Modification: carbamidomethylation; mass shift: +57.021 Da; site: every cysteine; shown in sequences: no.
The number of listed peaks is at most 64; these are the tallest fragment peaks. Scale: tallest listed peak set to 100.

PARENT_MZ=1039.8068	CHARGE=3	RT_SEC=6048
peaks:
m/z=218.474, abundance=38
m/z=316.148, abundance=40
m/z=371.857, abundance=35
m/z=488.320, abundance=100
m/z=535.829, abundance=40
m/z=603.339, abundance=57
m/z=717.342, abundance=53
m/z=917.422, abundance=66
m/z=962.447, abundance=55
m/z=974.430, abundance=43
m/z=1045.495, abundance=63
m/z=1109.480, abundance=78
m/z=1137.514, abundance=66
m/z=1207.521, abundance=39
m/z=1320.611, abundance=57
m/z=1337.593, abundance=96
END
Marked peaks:
- y(5), 488.320
- y(9), 962.447
- y(10) +M[+15.9949], 1109.480
- y(12) +DI, 1337.593
- b(7), 717.342
- b(9) +AE, 917.422
- b(11) +GY, 1137.514
- b(13)-NH3, 1320.611
- int(TVD), 316.148
Candidate: KATETADAEGYTVDSLQDIM[+15.9949]EDDDGGVKK
Assignment confidence: probable
Could also be: n/a
Modifications: oxidation on M20; Molecular formula: C128H205N33O55S; Mass error: +0.2 ppm; Backbone bonds with an ion: 7 of 28; From protein: Uncharacterized protein (LtaPh_2706400, A0A640KK59); Protein positions: 863-891; Observed mass: 3116.399 Da

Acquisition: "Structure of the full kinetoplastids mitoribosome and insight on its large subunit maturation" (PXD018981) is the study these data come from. The study's record names Leishmania tarentolae and Trypanosoma cruzi cruzi. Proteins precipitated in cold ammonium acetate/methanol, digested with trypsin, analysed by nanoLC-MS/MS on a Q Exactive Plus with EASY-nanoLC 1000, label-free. The protease used was trypsin.